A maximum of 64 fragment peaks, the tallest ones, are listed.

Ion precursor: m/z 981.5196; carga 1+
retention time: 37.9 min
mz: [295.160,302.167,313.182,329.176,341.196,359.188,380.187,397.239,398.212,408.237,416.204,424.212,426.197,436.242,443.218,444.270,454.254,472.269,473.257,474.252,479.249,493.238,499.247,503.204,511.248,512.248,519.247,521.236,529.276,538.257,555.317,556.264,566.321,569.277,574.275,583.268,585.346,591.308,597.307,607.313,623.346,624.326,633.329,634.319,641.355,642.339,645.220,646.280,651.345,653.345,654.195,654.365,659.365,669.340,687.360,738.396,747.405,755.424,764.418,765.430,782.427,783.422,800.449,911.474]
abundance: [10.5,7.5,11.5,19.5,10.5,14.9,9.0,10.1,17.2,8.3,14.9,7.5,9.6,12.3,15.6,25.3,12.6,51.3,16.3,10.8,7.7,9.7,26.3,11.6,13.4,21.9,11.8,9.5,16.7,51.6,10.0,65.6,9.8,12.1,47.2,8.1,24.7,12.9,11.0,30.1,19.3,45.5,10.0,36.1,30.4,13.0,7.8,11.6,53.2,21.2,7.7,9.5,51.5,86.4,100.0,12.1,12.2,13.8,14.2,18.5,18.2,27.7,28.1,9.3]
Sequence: NTISTGLLY
Estimated confidence: 0.99
Close rivals: n/a
Modified residues: none
Elemental formula: C44H72N10O15
Explained intensity: 42%
Backbone bonds with an ion: 5 of 8
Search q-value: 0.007
Source protein: Protein SCAF11 (SCAF11, Q99590)
Protein's organism: Homo sapiens
Neutral mass: 980.512 Da
Stretches of unproven order: N1-I3, T5-G6
Matched peaks: 295.160: y2, 408.237: y3, 566.321: y5, 653.345: y6, 329.176: b3, 416.204: b4, 574.275: b6, 687.360: b7, 800.449: b8, 398.212: b4-H2O, 499.247: b5-H2O, 556.264: b6-H2O, 669.340: b7-H2O, 782.427: b8-H2O, 783.422: b8-NH3, 659.365: a7, 302.167: int TIS, 359.188: int ISTG

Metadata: Biological source: Homo sapiens. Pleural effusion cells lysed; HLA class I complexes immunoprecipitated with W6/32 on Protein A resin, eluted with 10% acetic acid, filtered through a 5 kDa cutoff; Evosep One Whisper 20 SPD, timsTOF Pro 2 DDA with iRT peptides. Recorded for this sample: material: pleural effusion cells; clinical group: epithelioid malignant pleural mesothelioma; extract: HLA class I peptides (W6/32 immunoprecipitation). Take into account that no protease digestion was applied to these peptides. The instrument used was Bruker Daltonics timsTOF series.